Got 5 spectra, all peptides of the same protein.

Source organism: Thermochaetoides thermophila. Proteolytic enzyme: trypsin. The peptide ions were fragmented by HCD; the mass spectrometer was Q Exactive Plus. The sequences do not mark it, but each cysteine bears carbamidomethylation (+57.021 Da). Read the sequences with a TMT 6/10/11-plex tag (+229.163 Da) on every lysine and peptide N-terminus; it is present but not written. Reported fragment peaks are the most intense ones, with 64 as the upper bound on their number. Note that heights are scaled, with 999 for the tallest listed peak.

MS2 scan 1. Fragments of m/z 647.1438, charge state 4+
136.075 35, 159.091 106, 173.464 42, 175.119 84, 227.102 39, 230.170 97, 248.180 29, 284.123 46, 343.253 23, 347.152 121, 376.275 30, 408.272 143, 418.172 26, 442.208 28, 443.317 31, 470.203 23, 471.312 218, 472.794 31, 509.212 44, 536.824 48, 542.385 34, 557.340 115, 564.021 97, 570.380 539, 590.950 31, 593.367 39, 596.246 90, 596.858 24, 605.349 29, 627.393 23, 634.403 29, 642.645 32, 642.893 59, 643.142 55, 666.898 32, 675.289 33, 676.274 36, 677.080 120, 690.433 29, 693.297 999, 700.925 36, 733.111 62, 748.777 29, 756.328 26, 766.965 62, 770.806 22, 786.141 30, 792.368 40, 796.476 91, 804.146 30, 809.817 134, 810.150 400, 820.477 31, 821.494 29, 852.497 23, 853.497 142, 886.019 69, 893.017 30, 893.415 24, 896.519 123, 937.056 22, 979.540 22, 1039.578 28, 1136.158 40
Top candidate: IKDEQIFKPIEPALTR (high, 99%)
Ions assigned:
136.075 35 ?, 159.091 106 ?, 173.464 42 ?, 175.119 84 y1, 227.102 39 ?, 230.170 97 cleaved tag, 248.180 29 ?, 284.123 46 ?, 343.253 23 b1, 347.152 121 ?, 376.275 30 ?, 408.272 143 b3(2+), 418.172 26 ?, 442.208 28 ?, 443.317 31 ?, 470.203 23 ?, 471.312 218 ?, 472.794 31 b4(2+), 509.212 44 ?, 536.824 48 b5(2+), 542.385 34 ?, 557.340 115 y5, 564.021 97 b8(3+), 570.380 539 ?, 590.950 31 ?, 593.367 39 b6(2+), 596.246 90 ?, 596.858 24 ?, 605.349 29 ?, 627.393 23 y9(2+), 634.403 29 ?, 642.645 32 precursor-18(4+), 642.893 59 precursor-17(4+), 643.142 55 precursor-17(4+) 13C, 666.898 32 b7(2+), 675.289 33 ?, 676.274 36 ?, 677.080 120 b11(3+), 690.433 29 ?, 693.297 999 ?, 700.925 36 y10(2+), 733.111 62 b13(3+), 748.777 29 ?, 756.328 26 ?, 766.965 62 ?, 770.806 22 b14(3+), 786.141 30 ?, 792.368 40 ?, 796.476 91 ?, 804.146 30 ?, 809.817 134 ?, 810.150 400 ?, 820.477 31 ?, 821.494 29 y12(2+), 852.497 23 ?, 853.497 142 ?, 886.019 69 y13(2+), 893.017 30 ?, 893.415 24 ?, 896.519 123 y8, 937.056 22 ?, 979.540 22 ?, 1039.578 28 ?, 1136.158 40 ?

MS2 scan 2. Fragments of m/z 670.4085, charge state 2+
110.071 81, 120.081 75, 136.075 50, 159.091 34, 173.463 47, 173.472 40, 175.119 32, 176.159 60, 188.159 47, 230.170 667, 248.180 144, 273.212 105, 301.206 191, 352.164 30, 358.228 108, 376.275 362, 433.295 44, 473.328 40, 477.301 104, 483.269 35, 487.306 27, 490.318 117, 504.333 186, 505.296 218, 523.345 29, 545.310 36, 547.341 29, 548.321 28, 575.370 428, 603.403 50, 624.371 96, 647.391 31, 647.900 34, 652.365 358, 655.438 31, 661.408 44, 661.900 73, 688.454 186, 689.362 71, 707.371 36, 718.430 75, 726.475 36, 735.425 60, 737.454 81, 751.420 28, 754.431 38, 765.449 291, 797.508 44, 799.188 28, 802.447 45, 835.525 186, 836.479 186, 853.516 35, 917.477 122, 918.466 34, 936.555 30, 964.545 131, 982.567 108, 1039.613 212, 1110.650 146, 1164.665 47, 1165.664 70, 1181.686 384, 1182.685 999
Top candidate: AGFFIAQK (high, 99%)
Ions assigned:
110.071 81 ?, 120.081 75 Imm-F, 136.075 50 ?, 159.091 34 ?, 173.463 47 ?, 173.472 40 ?, 175.119 32 ?, 176.159 60 ?, 188.159 47 ?, 230.170 667 cleaved tag, 248.180 144 ?, 273.212 105 a1, 301.206 191 b1, 352.164 30 int GFF, 358.228 108 b2, 376.275 362 y1, 433.295 44 ?, 473.328 40 ?, 477.301 104 a3, 483.269 35 ?, 487.306 27 y2-17, 490.318 117 ?, 504.333 186 y2, 505.296 218 b3, 523.345 29 ?, 545.310 36 ?, 547.341 29 ?, 548.321 28 ?, 575.370 428 y3, 603.403 50 ?, 624.371 96 a4, 647.391 31 ?, 647.900 34 ?, 652.365 358 b4, 655.438 31 ?, 661.408 44 precursor-18(2+), 661.900 73 precursor-17(2+), 688.454 186 y4, 689.362 71 ?, 707.371 36 ?, 718.430 75 ?, 726.475 36 ?, 735.425 60 ?, 737.454 81 a5, 751.420 28 ?, 754.431 38 ?, 765.449 291 b5, 797.508 44 ?, 799.188 28 ?, 802.447 45 ?, 835.525 186 y5, 836.479 186 b6, 853.516 35 ?, 917.477 122 ?, 918.466 34 ?, 936.555 30 ?, 964.545 131 b7, 982.567 108 ?, 1039.613 212 y7, 1110.650 146 ?, 1164.665 47 ?, 1165.664 70 ?, 1181.686 384 ?, 1182.685 999 ?

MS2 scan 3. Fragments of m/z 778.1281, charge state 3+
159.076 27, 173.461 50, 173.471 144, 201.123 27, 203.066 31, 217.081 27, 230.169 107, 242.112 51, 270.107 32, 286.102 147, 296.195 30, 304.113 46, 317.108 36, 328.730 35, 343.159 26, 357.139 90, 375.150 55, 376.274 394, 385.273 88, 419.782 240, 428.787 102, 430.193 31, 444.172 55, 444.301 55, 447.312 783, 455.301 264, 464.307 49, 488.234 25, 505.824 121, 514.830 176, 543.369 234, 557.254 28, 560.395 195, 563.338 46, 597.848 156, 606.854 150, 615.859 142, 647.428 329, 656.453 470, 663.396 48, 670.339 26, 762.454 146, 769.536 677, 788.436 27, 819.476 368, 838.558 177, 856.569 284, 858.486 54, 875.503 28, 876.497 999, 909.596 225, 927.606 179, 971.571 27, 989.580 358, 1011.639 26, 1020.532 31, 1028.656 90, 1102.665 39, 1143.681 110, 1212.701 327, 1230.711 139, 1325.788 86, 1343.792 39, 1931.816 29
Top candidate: TIVLLSATDSLLGGDSIAK (high, 99%)
Ions assigned:
159.076 27 int SA, 173.461 50 ?, 173.471 144 ?, 201.123 27 int LS, 203.066 31 int DS, 217.081 27 int TD, 230.169 107 cleaved tag, 242.112 51 ?, 270.107 32 ?, 286.102 147 int TDS-18, 296.195 30 ?, 304.113 46 int TDS, 317.108 36 int GGDS, 328.730 35 ?, 343.159 26 int LGGD, 357.139 90 ?, 375.150 55 int SATD, 376.274 394 y1, 385.273 88 ?, 419.782 240 ?, 428.787 102 ?, 430.193 31 ?, 444.172 55 ?, 444.301 55 b2, 447.312 783 y2, 455.301 264 ?, 464.307 49 ?, 488.234 25 ?, 505.824 121 ?, 514.830 176 ?, 543.369 234 b3, 557.254 28 ?, 560.395 195 y3, 563.338 46 ?, 597.848 156 ?, 606.854 150 ?, 615.859 142 ?, 647.428 329 y4, 656.453 470 b4, 663.396 48 ?, 670.339 26 ?, 762.454 146 y5, 769.536 677 b5, 788.436 27 ?, 819.476 368 y6, 838.558 177 b6-18, 856.569 284 b6, 858.486 54 y7-18, 875.503 28 ?, 876.497 999 y7, 909.596 225 b7-18, 927.606 179 b7, 971.571 27 y8-18, 989.580 358 y8, 1011.639 26 ?, 1020.532 31 ?, 1028.656 90 b8, 1102.665 39 y9, 1143.681 110 b9, 1212.701 327 b10-18, 1230.711 139 b10, 1325.788 86 b11-18, 1343.792 39 b11, 1931.816 29 ?

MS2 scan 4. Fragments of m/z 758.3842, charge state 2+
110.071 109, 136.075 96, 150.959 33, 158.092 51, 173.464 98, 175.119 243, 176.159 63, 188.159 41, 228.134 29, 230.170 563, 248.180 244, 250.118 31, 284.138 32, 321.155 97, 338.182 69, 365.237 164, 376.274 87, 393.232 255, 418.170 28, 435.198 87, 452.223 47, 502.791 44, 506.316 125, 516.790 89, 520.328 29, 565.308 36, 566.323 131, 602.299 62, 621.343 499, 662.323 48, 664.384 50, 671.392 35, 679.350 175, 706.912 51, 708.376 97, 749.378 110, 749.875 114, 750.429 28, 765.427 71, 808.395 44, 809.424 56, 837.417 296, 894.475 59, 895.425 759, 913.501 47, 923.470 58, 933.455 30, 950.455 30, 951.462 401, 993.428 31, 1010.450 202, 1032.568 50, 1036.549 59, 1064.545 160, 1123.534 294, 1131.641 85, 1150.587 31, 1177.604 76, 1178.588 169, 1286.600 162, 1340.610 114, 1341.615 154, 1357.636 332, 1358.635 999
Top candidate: YLDSENLNYR (high, 99%)
Ions assigned:
110.071 109 ?, 136.075 96 Imm-Y, 150.959 33 ?, 158.092 51 y1-17, 173.464 98 ?, 175.119 243 y1, 176.159 63 ?, 188.159 41 ?, 228.134 29 int NL, 230.170 563 cleaved tag, 248.180 244 ?, 250.118 31 ?, 284.138 32 ?, 321.155 97 y2-17, 338.182 69 y2, 365.237 164 a1, 376.274 87 ?, 393.232 255 b1, 418.170 28 ?, 435.198 87 y3-17, 452.223 47 y3, 502.791 44 ?, 506.316 125 b2, 516.790 89 ?, 520.328 29 ?, 565.308 36 y4, 566.323 131 ?, 602.299 62 ?, 621.343 499 b3, 662.323 48 y5-17, 664.384 50 ?, 671.392 35 ?, 679.350 175 y5, 706.912 51 ?, 708.376 97 b4, 749.378 110 precursor-18(2+), 749.875 114 precursor-17(2+), 750.429 28 ?, 765.427 71 ?, 808.395 44 y6, 809.424 56 a5, 837.417 296 b5, 894.475 59 ?, 895.425 759 y7, 913.501 47 ?, 923.470 58 a6, 933.455 30 b6-18, 950.455 30 ?, 951.462 401 b6, 993.428 31 y8-17, 1010.450 202 y8, 1032.568 50 ?, 1036.549 59 a7, 1064.545 160 b7, 1123.534 294 y9, 1131.641 85 ?, 1150.587 31 a8, 1177.604 76 ?, 1178.588 169 b8, 1286.600 162 ?, 1340.610 114 ?, 1341.615 154 ?, 1357.636 332 ?, 1358.635 999 ?

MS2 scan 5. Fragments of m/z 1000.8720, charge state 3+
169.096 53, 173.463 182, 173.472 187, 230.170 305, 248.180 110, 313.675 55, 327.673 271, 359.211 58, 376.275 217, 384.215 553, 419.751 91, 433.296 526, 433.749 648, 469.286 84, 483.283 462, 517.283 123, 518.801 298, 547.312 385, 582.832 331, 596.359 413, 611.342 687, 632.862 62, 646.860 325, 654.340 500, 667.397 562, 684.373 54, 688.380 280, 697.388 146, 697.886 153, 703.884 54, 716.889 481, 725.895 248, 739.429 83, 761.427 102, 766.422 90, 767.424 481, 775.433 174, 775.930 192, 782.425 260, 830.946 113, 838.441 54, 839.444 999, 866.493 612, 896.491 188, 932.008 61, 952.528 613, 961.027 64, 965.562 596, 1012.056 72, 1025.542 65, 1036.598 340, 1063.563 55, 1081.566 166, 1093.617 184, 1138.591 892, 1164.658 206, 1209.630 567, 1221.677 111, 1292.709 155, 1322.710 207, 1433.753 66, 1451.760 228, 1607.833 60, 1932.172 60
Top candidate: EASHIVVAGAGATGVELAGELGDAYGK (high, 99%)
Ions assigned:
169.096 53 ?, 173.463 182 ?, 173.472 187 ?, 230.170 305 cleaved tag, 248.180 110 ?, 313.675 55 ?, 327.673 271 b4(2+), 359.211 58 b1, 376.275 217 y1, 384.215 553 b5(2+), 419.751 91 ?, 433.296 526 y2, 433.749 648 b6(2+), 469.286 84 ?, 483.283 462 b7(2+), 517.283 123 b3, 518.801 298 b8(2+), 547.312 385 b9(2+), 582.832 331 b10(2+), 596.359 413 y3, 611.342 687 b11(2+), 632.862 62 ?, 646.860 325 b12(2+), 654.340 500 b4, 667.397 562 y4, 684.373 54 ?, 688.380 280 b13-18(2+), 697.388 146 b13(2+), 697.886 153 b13(2+) 13C, 703.884 54 ?, 716.889 481 b14-18(2+), 725.895 248 b14(2+), 739.429 83 a5, 761.427 102 ?, 766.422 90 b15-18(2+), 767.424 481 b5, 775.433 174 b15(2+), 775.930 192 b15(2+) 13C, 782.425 260 y5, 830.946 113 b16-18(2+), 838.441 54 ?, 839.444 999 y6, 866.493 612 b6, 896.491 188 b17(2+), 932.008 61 b18(2+), 952.528 613 y7, 961.027 64 ?, 965.562 596 b7, 1012.056 72 ?, 1025.542 65 ?, 1036.598 340 b8, 1063.563 55 y8-18, 1081.566 166 y8, 1093.617 184 b9, 1138.591 892 y9, 1164.658 206 b10, 1209.630 567 y10, 1221.677 111 b11, 1292.709 155 b12, 1322.710 207 y11, 1433.753 66 y12-18, 1451.760 228 y12, 1607.833 60 y14, 1932.172 60 ?

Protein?
Putative FAD binding protein (CTHT_0038400, G0S8K4, Chaetomium thermophilum).

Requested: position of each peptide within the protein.
IKDEQIFKPIEPALTR (57-72), EASHIVVAGAGATGVELAGELGDAYGK (150-176), TIVLLSATDSLLGGDSIAK (179-197), YLDSENLNYR (263-272), AGFFIAQK (300-307).

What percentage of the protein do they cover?
21% coverage, from 80 of 387 residues.